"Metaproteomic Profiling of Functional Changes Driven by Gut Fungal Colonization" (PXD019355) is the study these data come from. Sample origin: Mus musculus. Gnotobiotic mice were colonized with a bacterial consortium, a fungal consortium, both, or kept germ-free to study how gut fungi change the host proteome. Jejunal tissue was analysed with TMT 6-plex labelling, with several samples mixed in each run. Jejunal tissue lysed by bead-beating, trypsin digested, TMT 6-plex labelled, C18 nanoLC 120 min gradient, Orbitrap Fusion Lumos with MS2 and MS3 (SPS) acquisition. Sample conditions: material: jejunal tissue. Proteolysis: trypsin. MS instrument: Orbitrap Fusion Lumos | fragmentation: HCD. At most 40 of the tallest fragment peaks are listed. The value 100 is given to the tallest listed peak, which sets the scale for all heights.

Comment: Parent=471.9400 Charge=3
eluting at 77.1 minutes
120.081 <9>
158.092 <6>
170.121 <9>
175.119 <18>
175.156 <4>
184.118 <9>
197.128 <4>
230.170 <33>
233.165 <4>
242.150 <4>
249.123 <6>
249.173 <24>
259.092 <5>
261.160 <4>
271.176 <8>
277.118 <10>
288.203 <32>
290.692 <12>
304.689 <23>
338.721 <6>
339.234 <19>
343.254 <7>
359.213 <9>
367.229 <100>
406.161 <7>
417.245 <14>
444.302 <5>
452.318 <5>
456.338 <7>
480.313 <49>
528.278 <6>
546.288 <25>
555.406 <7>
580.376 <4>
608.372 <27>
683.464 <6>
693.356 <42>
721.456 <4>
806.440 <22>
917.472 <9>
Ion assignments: 175.119 = y1; 288.203 = y2; 417.245 = y3; 546.288 = y4; 693.356 = y5; 806.440 = y6; 367.229 = b1; 184.118 = b1^2; 480.313 = b2; 608.372 = b3; 304.689 = b3^2; 721.456 = b4; 158.092 = y1-NH3; 271.176 = y2-NH3; 528.278 = y4-H2O; 917.472 = y7-NH3; 339.234 = a1; 452.318 = a2; 580.376 = a3; 233.165 = internal LF-CO; 242.150 = internal LQ; 249.123 = internal FE-CO; 259.092 = internal EE; 261.160 = internal LF; 277.118 = internal FE; 406.161 = internal FEE; 120.081 = F immonium; 230.170 = cleaved tag
Rank 1: [TMT6plex]-HLQLFEELR (confidence 0.99)
Formula: C62[13C]4H105N16[15N]O17
Theoretical neutral mass: 1412.7979 Da
Mass error: +0.2 ppm
Explained intensity: 84%
Cleavages seen: 8 of 8
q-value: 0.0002
Order not shown by the fragments: none